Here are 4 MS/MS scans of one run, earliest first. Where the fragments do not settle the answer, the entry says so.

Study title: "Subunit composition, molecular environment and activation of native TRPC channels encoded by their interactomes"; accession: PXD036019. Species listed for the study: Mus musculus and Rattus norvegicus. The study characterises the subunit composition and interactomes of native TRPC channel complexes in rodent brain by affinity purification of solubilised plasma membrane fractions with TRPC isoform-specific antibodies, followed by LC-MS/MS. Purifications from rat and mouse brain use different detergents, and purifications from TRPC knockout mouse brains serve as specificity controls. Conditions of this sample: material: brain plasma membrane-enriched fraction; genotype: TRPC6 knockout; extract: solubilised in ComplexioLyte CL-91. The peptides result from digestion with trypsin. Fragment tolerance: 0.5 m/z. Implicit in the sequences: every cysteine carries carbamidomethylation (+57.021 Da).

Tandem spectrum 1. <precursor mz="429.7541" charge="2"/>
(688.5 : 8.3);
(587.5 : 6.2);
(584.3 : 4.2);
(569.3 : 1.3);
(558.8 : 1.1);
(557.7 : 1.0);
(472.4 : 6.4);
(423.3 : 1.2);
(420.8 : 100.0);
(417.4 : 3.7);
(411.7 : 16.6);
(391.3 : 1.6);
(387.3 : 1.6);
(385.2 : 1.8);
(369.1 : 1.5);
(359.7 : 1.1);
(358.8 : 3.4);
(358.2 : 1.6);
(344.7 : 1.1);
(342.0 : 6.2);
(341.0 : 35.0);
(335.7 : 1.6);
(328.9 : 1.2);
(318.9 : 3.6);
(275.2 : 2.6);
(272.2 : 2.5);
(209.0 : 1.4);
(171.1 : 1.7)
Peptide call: [+27.9949]-AATIAKQK - favoured
Measured neutral mass: 857.494 Da
Ions assigned: 272.2 [b3] | 275.2 [y2] | 420.8 [precursor-H2O 2+] | 584.3 [b6] | 587.5 [y5] | 688.5 [y6]

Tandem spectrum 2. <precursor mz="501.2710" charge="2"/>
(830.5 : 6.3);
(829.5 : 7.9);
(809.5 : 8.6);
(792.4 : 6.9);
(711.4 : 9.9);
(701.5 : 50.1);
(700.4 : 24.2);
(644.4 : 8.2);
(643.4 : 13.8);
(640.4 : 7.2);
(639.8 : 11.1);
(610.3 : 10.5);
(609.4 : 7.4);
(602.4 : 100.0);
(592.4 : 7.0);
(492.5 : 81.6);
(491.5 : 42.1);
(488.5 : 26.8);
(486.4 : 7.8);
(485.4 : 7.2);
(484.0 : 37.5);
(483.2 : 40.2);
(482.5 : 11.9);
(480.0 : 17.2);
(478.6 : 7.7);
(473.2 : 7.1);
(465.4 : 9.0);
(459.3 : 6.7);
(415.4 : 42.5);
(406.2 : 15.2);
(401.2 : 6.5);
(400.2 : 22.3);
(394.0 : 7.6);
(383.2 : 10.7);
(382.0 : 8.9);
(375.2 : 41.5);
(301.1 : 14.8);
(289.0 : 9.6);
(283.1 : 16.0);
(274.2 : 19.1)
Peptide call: N[+0.9840]GQVNLTVR - probable
Bonds covered: 5 of 8
Measured neutral mass: 1000.527 Da
Ions assigned: 274.2 [y2] | 283.1 [b3-H2O] | 301.1 [b3] | 375.2 [y3] | 383.2 [b4-NH3] | 400.2 [b4] | 401.2 [b4 M+1] | 415.4 [y7 2+] | 492.5 [precursor-H2O 2+] | 602.4 [y5] | 609.4 [b6-H2O] | 610.3 [b6-NH3] | 700.4 [a7] | 701.5 [y6] | 711.4 [b7-NH3] | 809.5 [b8-H2O] | 829.5 [y7]

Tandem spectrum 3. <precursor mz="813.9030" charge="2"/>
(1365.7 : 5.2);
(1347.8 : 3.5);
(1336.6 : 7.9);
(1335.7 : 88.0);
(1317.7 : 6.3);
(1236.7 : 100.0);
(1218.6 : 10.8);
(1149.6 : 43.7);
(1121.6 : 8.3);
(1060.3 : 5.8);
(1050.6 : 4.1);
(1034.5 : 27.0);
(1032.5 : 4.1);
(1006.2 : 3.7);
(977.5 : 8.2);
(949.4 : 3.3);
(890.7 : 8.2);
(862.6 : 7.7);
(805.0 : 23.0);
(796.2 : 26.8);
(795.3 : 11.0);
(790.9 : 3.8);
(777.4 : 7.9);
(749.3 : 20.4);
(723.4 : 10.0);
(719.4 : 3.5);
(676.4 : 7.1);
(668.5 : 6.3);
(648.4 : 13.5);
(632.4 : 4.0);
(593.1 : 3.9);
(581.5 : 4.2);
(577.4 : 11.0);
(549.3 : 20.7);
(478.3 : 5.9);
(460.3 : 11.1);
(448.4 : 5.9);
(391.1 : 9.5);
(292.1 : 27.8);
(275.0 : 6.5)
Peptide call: YQVSDGSLTVT[+27.9949]SVSR - favoured; YQVSDGSLTVTS[+27.9949]VSR - outside chance
Measured neutral mass: 1625.791 Da
Ions assigned (first sequence): 275.0 [b2-NH3] | 292.1 [b2] | 391.1 [b3] | 448.4 [y4] | 460.3 [b4-H2O] | 478.3 [b4] | 577.4 [y5] | 632.4 [b6-H2O] | 668.5 [y13 2+] | 676.4 [y6] | 719.4 [b7-H2O] | 723.4 [y14-H2O 2+] | 777.4 [y7] | 805.0 [precursor-H2O 2+] | 890.7 [y8] | 977.5 [y9] | 1032.5 [b10-H2O] | 1034.5 [y10] | 1050.6 [b10] | 1149.6 [y11] | 1218.6 [y12-H2O] | 1236.7 [y12] | 1317.7 [y13-H2O] | 1335.7 [y13] | 1336.6 [y13 M+1] | 1365.7 [b13]

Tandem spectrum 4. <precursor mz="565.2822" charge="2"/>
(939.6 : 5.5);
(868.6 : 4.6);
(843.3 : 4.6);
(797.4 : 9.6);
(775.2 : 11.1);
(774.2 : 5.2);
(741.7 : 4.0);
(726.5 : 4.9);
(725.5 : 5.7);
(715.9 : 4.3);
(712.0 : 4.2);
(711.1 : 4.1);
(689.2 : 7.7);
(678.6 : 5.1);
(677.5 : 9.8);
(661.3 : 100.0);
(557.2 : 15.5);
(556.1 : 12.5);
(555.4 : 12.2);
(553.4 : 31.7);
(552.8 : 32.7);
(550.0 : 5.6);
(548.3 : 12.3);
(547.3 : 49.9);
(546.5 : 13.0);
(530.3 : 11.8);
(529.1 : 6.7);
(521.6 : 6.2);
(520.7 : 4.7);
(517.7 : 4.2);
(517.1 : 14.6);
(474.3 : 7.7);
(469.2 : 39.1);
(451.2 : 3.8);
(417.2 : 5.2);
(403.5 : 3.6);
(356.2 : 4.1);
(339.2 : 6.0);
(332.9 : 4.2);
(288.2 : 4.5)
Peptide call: ELLIPCAAAGD - secure
Bonds covered: 5 of 10
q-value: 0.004
Measured neutral mass: 1128.550 Da
Ions assigned: 356.2 [b3] | 451.2 [b4-H2O] | 469.2 [b4] | 556.1 [precursor-H2O 2+] | 557.2 [precursor-NH3 2+] | 661.3 [y7] | 774.2 [y8] | 797.4 [b7] | 868.6 [b8] | 939.6 [b9]